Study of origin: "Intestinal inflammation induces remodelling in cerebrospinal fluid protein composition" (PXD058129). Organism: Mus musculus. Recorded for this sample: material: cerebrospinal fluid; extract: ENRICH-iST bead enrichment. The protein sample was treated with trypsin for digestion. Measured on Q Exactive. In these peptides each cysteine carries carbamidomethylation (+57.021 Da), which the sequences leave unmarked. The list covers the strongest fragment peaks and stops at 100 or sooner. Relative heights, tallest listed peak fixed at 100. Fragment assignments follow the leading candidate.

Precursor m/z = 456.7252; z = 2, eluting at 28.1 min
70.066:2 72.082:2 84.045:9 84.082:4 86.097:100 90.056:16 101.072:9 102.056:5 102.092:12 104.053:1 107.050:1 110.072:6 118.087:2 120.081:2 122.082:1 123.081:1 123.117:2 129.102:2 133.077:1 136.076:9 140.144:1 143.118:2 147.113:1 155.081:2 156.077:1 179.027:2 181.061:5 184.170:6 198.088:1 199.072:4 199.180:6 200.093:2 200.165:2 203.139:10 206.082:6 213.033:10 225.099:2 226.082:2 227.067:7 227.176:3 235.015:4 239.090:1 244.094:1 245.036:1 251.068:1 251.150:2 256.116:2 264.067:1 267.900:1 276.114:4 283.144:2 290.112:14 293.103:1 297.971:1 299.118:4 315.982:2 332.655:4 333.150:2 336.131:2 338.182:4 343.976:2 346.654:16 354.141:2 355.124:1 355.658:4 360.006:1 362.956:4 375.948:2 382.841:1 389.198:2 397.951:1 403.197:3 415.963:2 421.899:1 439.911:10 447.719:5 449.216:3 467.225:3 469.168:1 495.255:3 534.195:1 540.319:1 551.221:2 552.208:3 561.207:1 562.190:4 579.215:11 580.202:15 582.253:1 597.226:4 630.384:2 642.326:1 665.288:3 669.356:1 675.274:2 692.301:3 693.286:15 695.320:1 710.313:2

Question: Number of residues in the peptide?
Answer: Peptide length = 8 residues.

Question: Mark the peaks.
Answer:
m/z 84.045: imm E-H2O
m/z 86.097: imm L/I
m/z 90.056: y1
m/z 101.072: a1
m/z 102.056: imm E
m/z 110.072: imm H
m/z 199.180: internal LL-CO
m/z 203.139: y2
m/z 225.099: internal SH
m/z 226.082: b2-H2O
m/z 227.067: b2-NH3
m/z 227.176: internal LL
m/z 244.094: b2
m/z 251.150: internal HL
m/z 290.112: b5-H2O 2+
m/z 299.118: b5 2+
m/z 336.131: internal ESH-H2O
m/z 338.182: internal SHL
m/z 346.654: b6-H2O 2+
m/z 354.141: internal ESH
m/z 355.124: b3-H2O
m/z 355.658: b6 2+
m/z 403.197: b7-H2O 2+
m/z 447.719: parent-H2O 2+
m/z 467.225: internal ESHL
m/z 469.168: internal DESH
m/z 540.319: y5
m/z 579.215: b5-H2O
m/z 580.202: b5-NH3
m/z 597.226: b5
m/z 669.356: y6
m/z 692.301: b6-H2O
m/z 693.286: b6-NH3
m/z 710.313: b6

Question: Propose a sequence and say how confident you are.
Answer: QDESHLLA [0.95]

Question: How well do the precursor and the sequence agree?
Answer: Calculated m/z 456.7247 implies an error of +1.1 ppm.

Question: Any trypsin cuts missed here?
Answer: None were missed.